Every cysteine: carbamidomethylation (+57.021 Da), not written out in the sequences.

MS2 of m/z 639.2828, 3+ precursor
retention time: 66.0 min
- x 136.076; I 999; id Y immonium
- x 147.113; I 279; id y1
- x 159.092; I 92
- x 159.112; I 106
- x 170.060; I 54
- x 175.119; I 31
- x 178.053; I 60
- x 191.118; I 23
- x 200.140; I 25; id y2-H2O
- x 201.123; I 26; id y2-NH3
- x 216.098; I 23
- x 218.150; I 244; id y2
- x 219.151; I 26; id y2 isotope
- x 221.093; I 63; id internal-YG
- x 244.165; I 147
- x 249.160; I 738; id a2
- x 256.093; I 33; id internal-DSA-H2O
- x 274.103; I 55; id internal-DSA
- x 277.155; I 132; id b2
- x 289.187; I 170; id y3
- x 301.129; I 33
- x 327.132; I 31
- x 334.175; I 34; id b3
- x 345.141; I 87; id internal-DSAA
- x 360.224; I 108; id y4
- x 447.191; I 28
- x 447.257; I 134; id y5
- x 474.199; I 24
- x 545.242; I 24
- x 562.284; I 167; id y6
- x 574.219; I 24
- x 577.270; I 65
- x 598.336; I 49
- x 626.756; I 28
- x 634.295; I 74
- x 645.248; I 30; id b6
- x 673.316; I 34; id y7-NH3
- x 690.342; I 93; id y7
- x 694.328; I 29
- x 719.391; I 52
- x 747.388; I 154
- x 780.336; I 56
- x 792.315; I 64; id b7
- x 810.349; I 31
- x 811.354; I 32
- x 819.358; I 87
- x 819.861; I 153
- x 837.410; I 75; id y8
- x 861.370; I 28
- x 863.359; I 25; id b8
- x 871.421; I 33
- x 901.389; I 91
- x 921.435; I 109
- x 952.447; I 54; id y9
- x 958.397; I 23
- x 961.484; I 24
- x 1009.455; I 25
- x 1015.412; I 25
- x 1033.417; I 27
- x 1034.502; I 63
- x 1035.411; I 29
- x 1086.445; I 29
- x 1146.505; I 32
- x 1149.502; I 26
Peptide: LYGSEAFATDFQDSAAAK and an aluminium ion in place of three protons (+23.958 Da), position not fixed by the fragments
Confidence in the match: 90%
Taxon: Homo sapiens
Measured neutral mass: 1914.827 Da

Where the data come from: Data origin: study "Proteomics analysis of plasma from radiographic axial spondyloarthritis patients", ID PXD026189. Sampled organism(s): Homo sapiens. Sample conditions: material: depleted plasma; time: baseline; treatment: none (pre-treatment); clinical group: axial spondyloarthritis, responder. Protein cleavage by trypsin. Source instrument: Q Exactive HF.